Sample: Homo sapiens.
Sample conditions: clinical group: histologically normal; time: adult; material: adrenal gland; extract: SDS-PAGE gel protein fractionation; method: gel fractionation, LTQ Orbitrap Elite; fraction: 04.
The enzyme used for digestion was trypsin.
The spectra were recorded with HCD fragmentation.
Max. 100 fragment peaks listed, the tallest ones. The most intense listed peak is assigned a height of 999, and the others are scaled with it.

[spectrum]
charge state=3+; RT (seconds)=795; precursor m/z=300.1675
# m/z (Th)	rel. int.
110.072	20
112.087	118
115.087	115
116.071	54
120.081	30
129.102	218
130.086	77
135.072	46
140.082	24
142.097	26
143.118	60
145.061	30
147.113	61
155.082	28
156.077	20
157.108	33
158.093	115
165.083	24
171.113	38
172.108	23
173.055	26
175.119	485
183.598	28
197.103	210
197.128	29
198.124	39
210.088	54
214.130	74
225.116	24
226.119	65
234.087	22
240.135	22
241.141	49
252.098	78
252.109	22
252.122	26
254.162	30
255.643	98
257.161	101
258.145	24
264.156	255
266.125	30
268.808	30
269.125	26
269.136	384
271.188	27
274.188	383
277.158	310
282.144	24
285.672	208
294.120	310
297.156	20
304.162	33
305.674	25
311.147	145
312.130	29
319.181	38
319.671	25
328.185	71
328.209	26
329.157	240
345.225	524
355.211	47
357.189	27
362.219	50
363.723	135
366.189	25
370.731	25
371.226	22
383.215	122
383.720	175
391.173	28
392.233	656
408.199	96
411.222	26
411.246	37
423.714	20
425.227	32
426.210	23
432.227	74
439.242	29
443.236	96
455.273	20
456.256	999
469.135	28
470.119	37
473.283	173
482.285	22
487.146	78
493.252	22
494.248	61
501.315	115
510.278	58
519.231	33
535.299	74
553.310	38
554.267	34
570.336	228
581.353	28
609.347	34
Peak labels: 175.119 is y1, 274.188 is y2, 345.225 is y3, 473.283 is y4, 570.336 is y5, 285.672 is y5^2+, 363.723 is y6^2+, 392.233 is y7^2+, 173.055 is b2, 329.157 is b3, 165.083 is b3^2+, 426.210 is b4, 554.267 is b5, 157.108 is y1-H2O, 158.093 is y1-NH3, 257.161 is y2-NH3, 455.273 is y4-H2O, 456.256 is y4-NH3, 553.310 is y5-NH3, 277.158 is y5-NH3^2+, 355.211 is y6-NH3^2+, 383.720 is y7-NH3^2+, 311.147 is b3-H2O, 312.130 is b3-NH3, 156.077 is b3-H2O^2+, 408.199 is b4-H2O, 269.125 is b5-NH3^2+, 145.061 is a2, 143.118 is int AV-CO, 171.113 is int AV, 198.124 is int PQ-CO, 214.130 is int GR, 226.119 is int PQ, 254.162 is int RP, 297.156 is int PQA, 439.242 is int GRPQ, 112.087 is imm R-NH3
ID: DGRPQAVR (0.99)
Chemical formula: C36H63N15O12; Precursor error: +2.9 ppm; Share of listed intensity explained: 60%; Bond coverage: 7 of 7; Taxon: Homo sapiens; Residues the ladder does not order: none